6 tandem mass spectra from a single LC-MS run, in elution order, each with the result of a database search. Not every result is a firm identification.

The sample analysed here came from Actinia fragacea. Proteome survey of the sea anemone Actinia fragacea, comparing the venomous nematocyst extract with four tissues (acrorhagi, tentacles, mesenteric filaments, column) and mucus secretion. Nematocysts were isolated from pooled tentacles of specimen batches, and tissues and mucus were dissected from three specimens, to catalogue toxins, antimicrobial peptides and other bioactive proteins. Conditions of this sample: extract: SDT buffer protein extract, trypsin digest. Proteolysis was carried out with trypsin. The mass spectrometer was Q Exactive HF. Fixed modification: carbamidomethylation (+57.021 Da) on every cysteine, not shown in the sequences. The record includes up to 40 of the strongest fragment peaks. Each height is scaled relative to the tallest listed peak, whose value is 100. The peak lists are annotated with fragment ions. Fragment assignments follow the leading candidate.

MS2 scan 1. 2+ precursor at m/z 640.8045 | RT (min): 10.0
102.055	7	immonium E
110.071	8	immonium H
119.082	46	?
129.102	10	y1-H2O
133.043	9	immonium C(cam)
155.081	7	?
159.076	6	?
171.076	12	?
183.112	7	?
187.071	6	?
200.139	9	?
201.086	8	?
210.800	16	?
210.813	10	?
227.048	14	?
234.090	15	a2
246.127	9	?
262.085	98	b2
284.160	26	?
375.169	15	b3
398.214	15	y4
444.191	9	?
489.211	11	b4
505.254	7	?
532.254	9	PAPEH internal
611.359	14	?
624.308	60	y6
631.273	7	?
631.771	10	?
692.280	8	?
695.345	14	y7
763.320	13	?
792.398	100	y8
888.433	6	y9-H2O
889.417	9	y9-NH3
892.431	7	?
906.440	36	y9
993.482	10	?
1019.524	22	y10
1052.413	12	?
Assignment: TCLNPAPEHGGK, probability 75%

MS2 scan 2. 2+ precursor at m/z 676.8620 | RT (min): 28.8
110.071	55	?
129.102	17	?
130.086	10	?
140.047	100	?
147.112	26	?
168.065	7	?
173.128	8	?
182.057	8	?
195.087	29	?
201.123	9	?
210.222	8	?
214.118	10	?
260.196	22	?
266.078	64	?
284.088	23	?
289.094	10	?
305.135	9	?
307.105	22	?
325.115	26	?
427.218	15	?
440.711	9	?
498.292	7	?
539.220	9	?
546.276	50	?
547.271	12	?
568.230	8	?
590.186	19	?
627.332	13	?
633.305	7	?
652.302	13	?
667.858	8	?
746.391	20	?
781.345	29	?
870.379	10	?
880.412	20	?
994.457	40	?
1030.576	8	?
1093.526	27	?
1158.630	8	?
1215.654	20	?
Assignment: none found

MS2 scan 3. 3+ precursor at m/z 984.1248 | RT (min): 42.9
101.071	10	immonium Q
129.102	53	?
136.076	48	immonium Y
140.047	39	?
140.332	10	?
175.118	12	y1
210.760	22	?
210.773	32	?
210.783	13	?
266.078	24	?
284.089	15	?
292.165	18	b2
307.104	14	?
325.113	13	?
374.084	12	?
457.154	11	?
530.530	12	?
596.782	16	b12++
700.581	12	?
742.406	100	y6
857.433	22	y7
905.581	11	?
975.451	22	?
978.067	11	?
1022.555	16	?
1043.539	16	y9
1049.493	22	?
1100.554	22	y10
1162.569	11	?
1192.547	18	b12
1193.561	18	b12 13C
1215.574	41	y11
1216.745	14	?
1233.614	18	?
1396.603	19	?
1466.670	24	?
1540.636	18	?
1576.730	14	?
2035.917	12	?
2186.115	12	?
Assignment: KYPGTSAASSNQYQSYN[+0.9840]GSVDPEIEVR with an M+2 precursor, probability 90%
Chemical formula: C126H190N34O48
Protein match: Trichohyalin-like isoform X1 (LOC116299023, A0A6P8IDH8)

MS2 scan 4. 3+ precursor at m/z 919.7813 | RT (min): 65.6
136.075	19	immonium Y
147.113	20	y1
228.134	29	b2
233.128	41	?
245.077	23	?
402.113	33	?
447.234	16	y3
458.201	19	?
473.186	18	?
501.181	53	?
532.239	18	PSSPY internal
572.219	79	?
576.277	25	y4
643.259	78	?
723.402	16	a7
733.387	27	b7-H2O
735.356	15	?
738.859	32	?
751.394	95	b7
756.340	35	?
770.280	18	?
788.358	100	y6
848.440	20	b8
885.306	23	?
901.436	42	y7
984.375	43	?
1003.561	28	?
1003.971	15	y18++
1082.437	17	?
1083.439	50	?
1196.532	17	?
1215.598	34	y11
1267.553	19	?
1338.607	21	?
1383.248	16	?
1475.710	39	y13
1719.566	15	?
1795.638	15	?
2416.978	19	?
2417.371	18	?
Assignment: VQEPPTVPSSPYPYGGTVLPDEWNK, probability 90%
Chemical formula: C127H185N29O40
Protein match: Universal stress protein A-like protein (LOC116304095, A0A6P8ITR2)

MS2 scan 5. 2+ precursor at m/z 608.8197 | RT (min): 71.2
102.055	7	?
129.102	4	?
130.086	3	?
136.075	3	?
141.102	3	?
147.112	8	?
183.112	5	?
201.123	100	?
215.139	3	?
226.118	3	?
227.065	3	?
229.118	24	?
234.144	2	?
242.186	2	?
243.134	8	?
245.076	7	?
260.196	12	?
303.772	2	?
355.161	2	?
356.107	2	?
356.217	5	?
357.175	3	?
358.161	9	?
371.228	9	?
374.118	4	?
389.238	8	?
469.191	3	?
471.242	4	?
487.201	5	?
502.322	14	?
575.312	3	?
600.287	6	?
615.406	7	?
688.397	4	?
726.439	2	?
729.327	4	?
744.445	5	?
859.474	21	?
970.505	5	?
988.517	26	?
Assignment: none found

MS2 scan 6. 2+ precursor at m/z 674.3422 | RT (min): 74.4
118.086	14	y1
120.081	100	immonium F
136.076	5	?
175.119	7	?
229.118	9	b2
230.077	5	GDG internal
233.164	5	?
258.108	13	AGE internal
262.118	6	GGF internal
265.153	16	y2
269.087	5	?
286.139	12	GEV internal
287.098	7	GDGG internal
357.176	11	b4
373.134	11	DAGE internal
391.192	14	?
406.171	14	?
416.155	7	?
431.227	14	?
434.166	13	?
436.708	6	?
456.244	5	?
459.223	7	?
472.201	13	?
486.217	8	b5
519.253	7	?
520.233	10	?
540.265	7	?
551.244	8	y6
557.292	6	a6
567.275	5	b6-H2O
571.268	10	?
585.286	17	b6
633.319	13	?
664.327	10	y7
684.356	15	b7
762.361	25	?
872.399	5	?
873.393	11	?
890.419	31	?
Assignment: LDAGEVVIGDGGFV, probability 99%
Chemical formula: C60H94N14O21
Protein match: Betaine--homocysteine S-methyltransferase 1-like (LOC116294619, A0A6P8HSE7)